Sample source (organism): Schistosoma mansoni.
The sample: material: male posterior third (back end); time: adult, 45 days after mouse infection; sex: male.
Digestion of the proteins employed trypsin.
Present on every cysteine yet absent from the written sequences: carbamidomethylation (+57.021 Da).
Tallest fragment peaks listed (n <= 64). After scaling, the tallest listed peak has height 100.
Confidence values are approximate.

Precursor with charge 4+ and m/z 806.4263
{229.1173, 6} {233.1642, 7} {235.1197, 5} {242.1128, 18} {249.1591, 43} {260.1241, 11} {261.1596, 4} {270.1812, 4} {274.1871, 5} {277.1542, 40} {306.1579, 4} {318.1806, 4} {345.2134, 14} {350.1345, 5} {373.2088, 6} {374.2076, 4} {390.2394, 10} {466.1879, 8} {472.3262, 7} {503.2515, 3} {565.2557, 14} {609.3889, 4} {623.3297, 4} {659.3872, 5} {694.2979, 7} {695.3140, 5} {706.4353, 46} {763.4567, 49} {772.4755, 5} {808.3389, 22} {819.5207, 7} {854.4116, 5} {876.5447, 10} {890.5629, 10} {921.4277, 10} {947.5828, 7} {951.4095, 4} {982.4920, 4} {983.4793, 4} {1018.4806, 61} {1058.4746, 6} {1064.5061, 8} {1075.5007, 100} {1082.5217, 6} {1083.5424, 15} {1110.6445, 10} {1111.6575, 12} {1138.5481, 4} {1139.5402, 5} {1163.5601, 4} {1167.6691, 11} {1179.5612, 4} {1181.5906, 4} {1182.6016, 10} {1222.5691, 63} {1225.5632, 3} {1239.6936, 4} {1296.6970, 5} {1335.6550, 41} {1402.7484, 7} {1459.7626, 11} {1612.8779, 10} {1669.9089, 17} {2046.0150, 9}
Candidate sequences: not identified